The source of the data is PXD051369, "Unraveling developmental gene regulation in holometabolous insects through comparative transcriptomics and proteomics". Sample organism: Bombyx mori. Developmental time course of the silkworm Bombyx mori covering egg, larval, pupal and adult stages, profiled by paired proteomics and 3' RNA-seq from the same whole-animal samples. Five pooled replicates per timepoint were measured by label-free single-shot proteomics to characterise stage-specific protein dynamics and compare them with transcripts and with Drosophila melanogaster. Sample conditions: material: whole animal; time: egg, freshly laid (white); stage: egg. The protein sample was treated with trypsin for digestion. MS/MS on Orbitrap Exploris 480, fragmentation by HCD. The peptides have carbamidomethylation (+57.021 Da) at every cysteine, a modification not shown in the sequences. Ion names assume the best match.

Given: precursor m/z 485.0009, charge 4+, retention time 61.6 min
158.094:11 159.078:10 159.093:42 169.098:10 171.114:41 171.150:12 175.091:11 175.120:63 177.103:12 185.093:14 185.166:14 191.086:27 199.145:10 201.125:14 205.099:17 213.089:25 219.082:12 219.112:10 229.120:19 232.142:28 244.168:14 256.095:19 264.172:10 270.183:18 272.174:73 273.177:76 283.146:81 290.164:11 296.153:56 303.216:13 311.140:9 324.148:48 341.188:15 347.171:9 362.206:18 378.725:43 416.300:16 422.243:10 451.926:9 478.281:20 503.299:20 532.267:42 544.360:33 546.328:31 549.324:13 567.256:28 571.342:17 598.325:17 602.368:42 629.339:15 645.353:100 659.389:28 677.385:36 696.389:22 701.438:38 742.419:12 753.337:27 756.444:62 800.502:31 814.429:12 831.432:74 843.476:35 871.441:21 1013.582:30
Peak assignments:
* 175.12 = y1
* 303.22 = y2
* 416.30 = y3
* 544.36 = y4
* 659.39 = y5
* 756.44 = y6
* 378.73 = y6^2
* 843.48 = y7
* 422.24 = y7^2
* 1013.58 = y9
* 571.34 = y10^2
* 677.39 = y12^2
* 451.93 = y12^3
* 311.14 = b2
* 158.09 = y1-NH3
* 264.17 = y4-NH3^2
* 283.15 = a2
* 598.33 = internal-PDKGLS
Putative peptide: YFGTDPDKGLSPDQIKR
Probability correct: 99%
Modified residues: none
Elemental formula: C86H133N23O28
Error: +2.8 ppm
Cleavages seen: 11 of 16
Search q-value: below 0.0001
Protein match: Calcium-transporting ATPase (100302733, C7AQP4)
Position in protein: 15-31
Organism: Bombyx mori
Precursor neutral mass: 1935.974 Da